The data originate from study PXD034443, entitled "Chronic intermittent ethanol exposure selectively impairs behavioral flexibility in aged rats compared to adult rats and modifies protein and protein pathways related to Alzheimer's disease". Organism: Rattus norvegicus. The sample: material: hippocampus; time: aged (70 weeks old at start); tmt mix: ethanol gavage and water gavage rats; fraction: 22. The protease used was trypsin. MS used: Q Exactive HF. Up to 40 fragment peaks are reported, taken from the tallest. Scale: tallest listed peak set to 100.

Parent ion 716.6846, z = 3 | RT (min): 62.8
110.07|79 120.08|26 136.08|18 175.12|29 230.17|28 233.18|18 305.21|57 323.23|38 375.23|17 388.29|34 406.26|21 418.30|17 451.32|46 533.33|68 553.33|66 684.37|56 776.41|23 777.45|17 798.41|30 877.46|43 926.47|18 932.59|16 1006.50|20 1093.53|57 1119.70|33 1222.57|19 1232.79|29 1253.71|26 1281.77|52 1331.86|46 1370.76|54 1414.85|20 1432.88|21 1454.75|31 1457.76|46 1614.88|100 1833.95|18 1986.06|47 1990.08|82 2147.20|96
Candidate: (tmtpro)-TFMNQESETC(cam)LQSIR
P(correct): 0.99
Other contenders: -
Chemical formula: C83[13C]7H147N23[15N]2O31S2; Theoretical neutral mass: 2147.0312 Da; Backbone bonds with an ion: 11 of 14; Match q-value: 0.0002; Precursor neutral mass: 2147.032 Da
Explained peaks: 553.33 (b2+) | 1093.53 (y9+) | 305.21 (tag ion) | 684.37 (b3+) | 877.46 (y7+) | 798.41 (b4+) | 175.12 (y1+) | 120.08 (immonium F) | 776.41 (y6+) | 406.26 (b1+) | 1006.50 (y8+) | 1222.57 (y10+) | 926.47 (b5+) | 375.23 (y3+)